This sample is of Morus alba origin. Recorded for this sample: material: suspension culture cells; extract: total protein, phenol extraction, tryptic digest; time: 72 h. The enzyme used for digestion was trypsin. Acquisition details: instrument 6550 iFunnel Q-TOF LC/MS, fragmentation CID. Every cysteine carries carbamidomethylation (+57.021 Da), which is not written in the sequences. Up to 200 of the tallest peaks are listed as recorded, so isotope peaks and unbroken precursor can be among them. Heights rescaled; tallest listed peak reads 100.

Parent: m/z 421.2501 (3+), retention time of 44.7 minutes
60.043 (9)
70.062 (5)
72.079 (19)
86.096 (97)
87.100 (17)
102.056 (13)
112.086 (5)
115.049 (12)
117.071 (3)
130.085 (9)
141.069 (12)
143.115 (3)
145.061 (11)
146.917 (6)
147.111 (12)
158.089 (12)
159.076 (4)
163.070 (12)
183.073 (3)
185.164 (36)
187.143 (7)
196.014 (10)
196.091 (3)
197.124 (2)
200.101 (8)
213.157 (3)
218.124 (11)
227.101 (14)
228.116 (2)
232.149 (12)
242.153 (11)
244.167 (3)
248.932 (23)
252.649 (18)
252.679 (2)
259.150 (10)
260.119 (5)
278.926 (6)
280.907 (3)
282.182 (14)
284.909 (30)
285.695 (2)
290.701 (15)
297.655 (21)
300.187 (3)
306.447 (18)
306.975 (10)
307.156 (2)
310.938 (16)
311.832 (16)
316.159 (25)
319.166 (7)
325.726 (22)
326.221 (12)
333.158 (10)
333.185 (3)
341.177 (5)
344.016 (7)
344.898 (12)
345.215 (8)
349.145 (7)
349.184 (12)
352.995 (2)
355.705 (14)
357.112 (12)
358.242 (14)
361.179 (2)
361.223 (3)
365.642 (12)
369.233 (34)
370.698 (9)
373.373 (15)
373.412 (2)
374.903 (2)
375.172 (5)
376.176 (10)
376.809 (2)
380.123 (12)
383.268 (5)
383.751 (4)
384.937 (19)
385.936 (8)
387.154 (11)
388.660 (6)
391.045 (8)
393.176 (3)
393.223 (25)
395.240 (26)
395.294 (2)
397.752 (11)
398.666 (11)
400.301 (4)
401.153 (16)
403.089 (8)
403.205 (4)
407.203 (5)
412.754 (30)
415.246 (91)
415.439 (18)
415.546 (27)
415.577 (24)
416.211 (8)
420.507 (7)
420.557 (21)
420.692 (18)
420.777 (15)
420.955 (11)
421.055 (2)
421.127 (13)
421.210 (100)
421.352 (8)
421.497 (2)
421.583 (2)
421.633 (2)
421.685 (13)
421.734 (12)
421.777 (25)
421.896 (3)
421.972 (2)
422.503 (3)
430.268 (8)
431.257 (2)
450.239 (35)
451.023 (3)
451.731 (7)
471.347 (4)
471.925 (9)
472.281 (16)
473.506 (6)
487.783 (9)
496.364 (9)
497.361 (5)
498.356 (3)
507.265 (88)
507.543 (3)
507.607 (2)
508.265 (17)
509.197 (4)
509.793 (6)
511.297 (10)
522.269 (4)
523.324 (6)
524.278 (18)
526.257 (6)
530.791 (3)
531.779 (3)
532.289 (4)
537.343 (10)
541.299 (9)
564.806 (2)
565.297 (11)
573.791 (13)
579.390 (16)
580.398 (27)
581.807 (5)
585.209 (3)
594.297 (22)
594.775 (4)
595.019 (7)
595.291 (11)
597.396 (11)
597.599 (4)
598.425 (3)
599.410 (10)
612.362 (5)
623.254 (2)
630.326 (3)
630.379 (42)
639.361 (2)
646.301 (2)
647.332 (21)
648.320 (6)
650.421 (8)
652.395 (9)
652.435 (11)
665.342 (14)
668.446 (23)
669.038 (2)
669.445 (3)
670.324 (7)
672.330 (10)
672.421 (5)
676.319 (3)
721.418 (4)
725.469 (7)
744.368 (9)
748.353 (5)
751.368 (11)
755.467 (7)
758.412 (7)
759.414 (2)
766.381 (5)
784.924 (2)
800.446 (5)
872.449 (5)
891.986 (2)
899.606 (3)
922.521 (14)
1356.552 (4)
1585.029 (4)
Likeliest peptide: RIILTASGGAFR
Conf.: confident, 98%
Modifications: none; Theoretical neutral mass: 1260.7303 Da; Precursor error: -1.4 ppm; Intensity explained: 29%; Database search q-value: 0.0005
Explained peaks: 393.223 y3, 450.239 y4, 507.265 y5, 594.297 y6, 297.655 y6++, 665.342 y7, 766.381 y8, 383.268 b3, 496.364 b4, 597.396 b5, 668.446 b6, 755.467 b7, 158.089 y1-NH3, 647.332 y7-H2O, 648.320 y7-NH3, 487.783 y10-H2O++, 579.390 b5-H2O, 650.421 b6-H2O, 325.726 b6-H2O++, 369.233 b7-H2O++, 397.752 b8-H2O++, 415.246 prec-H2O+++, 86.096 imm. L/I, 112.086 imm. R-NH3, 87.100 imm. L/I isotope, 415.577 prec-H2O+++ isotope, 508.265 y5 isotope, 669.445 b6 isotope